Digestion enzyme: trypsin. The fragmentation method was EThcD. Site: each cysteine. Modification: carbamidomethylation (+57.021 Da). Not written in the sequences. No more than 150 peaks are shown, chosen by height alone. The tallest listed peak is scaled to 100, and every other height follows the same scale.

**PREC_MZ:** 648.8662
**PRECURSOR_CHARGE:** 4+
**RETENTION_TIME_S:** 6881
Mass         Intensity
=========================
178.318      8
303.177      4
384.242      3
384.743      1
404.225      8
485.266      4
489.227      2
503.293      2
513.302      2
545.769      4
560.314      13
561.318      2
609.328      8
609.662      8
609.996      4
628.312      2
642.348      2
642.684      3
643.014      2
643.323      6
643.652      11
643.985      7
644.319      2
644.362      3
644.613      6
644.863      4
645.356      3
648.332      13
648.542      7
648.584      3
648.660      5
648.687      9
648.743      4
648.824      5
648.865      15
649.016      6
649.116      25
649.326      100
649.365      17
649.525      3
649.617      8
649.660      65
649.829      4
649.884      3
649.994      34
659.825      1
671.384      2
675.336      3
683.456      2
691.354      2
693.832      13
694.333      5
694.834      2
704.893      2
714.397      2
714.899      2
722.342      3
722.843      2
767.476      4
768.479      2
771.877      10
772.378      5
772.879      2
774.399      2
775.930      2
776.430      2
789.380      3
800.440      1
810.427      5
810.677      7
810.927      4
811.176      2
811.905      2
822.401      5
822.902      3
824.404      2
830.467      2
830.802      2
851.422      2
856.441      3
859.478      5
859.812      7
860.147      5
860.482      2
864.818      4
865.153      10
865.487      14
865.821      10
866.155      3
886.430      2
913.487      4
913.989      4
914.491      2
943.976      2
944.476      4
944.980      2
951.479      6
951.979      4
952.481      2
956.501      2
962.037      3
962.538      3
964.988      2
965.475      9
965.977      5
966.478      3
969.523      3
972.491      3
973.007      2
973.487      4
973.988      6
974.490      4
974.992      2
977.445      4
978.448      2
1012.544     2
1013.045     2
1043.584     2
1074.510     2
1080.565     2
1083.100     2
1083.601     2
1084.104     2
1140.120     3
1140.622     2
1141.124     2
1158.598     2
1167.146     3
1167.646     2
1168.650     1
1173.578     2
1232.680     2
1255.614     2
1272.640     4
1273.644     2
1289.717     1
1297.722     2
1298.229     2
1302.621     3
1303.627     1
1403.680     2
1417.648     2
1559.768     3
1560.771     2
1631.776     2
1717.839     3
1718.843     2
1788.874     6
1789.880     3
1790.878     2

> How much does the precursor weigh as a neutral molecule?
Applying (m/z − 1.00728) × 4 yields 2591.436 Da.

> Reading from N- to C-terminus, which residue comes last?
It is lysine (K).

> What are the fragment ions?
b7^2 384.242
b7^2 iso1 384.743
c16^3 560.314
y17^3 609.328
y17^3 iso1 609.662
y17^3 iso2 609.996
precursor-18^4 644.362
precursor-17^4 644.613
precursor-17^4 iso1 644.863
precursor^4 648.865
precursor^4 iso1 649.116
precursor^4 iso2 649.365
precursor^4 iso3 649.617
z6 671.384
c6 683.456
c13^2 704.893
y13^2 714.397
y13^2 iso1 714.899
b7 767.476
b7 iso1 768.479
c15^2 775.930
c15^2 iso1 776.430
y15^2 800.440
z23^3 830.467
z23^3 iso1 830.802
precursor^3 864.818
precursor^3 iso1 865.153
precursor^3 iso2 865.487
precursor^3 iso3 865.821
y17^2 913.487
y17^2 iso1 913.989
y17^2 iso2 914.491
c18^2 962.037
c18^2 iso1 962.538
z19^2 1012.544
z19^2 iso1 1013.045
c20^2 1083.100
c20^2 iso1 1083.601
c20^2 iso2 1084.104
c21^2 1140.120
c21^2 iso1 1140.622
c21^2 iso2 1141.124

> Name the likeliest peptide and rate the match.
SRVPLLTPETAPEAAKPFLENALK [99%]

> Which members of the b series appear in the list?
b7.